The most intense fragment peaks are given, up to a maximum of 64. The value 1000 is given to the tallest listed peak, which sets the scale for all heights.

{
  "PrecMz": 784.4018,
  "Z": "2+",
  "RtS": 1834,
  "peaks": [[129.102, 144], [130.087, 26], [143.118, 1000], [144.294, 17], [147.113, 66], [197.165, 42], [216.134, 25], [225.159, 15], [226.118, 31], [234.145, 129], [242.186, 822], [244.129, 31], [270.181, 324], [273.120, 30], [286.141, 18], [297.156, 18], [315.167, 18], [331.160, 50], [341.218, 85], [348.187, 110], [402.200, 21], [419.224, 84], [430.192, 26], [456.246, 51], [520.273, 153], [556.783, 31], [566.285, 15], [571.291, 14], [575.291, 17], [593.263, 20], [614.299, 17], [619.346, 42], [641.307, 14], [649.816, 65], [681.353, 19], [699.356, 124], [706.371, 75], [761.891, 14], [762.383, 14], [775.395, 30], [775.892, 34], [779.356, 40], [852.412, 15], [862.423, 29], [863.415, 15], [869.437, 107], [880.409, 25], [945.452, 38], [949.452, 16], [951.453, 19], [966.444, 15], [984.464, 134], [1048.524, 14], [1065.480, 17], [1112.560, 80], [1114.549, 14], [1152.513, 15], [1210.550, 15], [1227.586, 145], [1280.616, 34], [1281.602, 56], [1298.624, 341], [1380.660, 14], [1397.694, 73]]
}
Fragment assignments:
* 147.113 = y1 +K
* 234.145 = y2 +S
* 348.187 = y3 +N
* 419.224 = y4 +A
* 520.273 = y5 +T
* 619.346 = y6 +V
* 706.371 = y7 +S
* 869.437 = y8 +Y
* 984.464 = y9 +D
* 1112.560 = y10 +K
* 556.783 = y10²⁺
* 1227.586 = y11 +D
* 614.299 = y11²⁺
* 1298.624 = y12 +A
* 649.816 = y12²⁺
* 1397.694 = y13 +V
* 270.181 = b2 +(cam)-IV
* 341.218 = b3 +A
* 456.246 = b4 +D
* 862.423 = b7 +KDY
* 1048.524 = b9 +SV
* 575.291 = b10²⁺ +T
* 129.102 = y1-H2O
* 130.087 = y1-NH3
* 216.134 = y2-H2O
* 331.160 = y3-NH3
* 402.200 = y4-NH3
* 852.412 = y8-NH3
* 966.444 = y9-H2O
* 1210.550 = y11-NH3
* 1280.616 = y12-H2O
* 1281.602 = y12-NH3
* 641.307 = y12-NH3²⁺
* 1380.660 = y13-NH3
* 681.353 = b6-H2O
* 566.285 = b10-H2O²⁺
* 143.118 = a1
* 242.186 = a2
* 775.395 = precursor-H2O²⁺
* 775.892 = precursor-NH3²⁺
* 244.129 = internal-DK
* 273.120 = internal-ANS
* 286.141 = internal-VAD
* 315.167 = internal-ADK
* 430.192 = internal-ADKD
Best candidate: (cam)-IVADKDYSVTANSK
Estimated confidence: more likely than not, 80%
Precursor neutral mass: 1566.789 Da

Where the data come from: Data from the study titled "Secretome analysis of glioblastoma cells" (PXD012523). The sample under study is from Homo sapiens. For digestion, trypsin was used. Tandem mass spectra were obtained on Q Exactive by means of HCD fragmentation.